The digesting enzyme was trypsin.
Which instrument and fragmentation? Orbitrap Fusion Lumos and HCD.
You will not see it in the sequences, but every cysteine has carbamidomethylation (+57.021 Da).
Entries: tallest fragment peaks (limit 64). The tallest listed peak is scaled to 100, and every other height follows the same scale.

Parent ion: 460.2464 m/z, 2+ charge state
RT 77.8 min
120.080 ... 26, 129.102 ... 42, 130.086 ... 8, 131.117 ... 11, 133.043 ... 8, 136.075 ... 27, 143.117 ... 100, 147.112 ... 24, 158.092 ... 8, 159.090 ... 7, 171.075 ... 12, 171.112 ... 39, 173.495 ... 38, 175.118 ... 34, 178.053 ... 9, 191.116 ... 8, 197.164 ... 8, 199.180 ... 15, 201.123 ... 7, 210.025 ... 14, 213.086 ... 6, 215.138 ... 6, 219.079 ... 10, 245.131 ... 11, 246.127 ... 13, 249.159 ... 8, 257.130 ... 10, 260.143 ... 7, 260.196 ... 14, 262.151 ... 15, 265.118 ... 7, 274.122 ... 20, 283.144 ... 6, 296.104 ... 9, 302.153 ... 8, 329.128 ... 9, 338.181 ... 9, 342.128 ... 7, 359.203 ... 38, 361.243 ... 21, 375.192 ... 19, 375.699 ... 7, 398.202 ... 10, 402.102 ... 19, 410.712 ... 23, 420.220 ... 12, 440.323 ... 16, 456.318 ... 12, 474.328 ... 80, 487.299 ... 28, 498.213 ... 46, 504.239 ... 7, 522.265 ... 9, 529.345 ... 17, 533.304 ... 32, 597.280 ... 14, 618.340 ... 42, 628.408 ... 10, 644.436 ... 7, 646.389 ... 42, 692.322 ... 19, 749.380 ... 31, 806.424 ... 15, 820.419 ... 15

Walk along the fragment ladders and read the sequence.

Precursor m/z = 460.2464, charge = 2+, neutral mass = 918.478 Da.

y ladder, starting at 19.018 for water plus a proton, read from the C-terminus:
y1 175.118: +156.100 = R
y2 262.151: +87.033 = S
y3 359.203: +97.052 = P
y4 487.299: +128.096 = K
y5 618.340: +131.041 = M
y6 749.380: +131.040 = M
y7 820.419: +71.039 = A
What is left from the last y ion to MH+: 99.07 = V

The b series is read from the N-terminus and starts from a proton (1.007):
b2 171.112: +170.105 = possibly A + V, or G + L/I
b3 302.153: +131.041 = M

matched_peptide = VAMMKPSR; calculated_mass = 918.478 Da.

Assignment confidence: 0.99
Fragment matches: 143.117 is a2, 158.092 is y1-NH3, 171.112 is b2, 175.118 is y1, 262.151 is y2, 302.153 is b3, 359.203 is y3, 375.192 is y6^2, 410.712 is y7^2, 487.299 is y4, 618.340 is y5, 749.380 is y6, 820.419 is y7